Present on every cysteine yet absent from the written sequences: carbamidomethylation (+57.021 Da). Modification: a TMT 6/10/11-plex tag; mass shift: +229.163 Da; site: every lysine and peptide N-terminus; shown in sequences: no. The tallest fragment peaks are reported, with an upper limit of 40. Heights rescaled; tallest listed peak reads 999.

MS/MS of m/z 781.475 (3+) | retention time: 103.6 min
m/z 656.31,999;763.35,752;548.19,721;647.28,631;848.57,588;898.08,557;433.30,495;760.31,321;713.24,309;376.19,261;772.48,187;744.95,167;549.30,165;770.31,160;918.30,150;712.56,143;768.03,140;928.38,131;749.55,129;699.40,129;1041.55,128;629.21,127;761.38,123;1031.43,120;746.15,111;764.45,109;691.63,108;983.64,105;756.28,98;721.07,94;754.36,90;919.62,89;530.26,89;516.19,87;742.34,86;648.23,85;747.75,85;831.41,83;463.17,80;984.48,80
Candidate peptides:
1) INLSLSALGNVISALVDGK (confidence 0.99)
Explained intensity: 69%; Bonds covered: 11 of 18; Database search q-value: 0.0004; From protein: Kinesin-like protein KIF3B (KIF3B, O15066); Location: 268-286; Precursor neutral mass: 2341.403 Da
Peaks accounted for:
376.19  y1
433.30  y2
516.19  y8++
548.19  y3
549.30  y3 M+1
647.28  y4
648.23  y4 M+1
656.31  b11++
713.24  b12++
742.34  y5-H2O or a5
756.28  b13++
760.31  y5
761.38  y5 M+1
770.31  b5
831.41  y6
848.57  b15++
898.08  b16++
918.30  y7
928.38  b7
1031.43  y8
1041.55  b8

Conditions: organism=Homo sapiens. The sample: material: cells (streptavidin-enriched proximity-labeled proteins); genotype: doxycycline-inducible AT1R-APEX overexpression; extract: biotin-streptavidin enrichment; method: TMT multiplexed labeling, Orbitrap. Proteolysis was carried out with trypsin. Fragmentation was carried out by CID. Fragment m/z values are accurate only to about 0.5.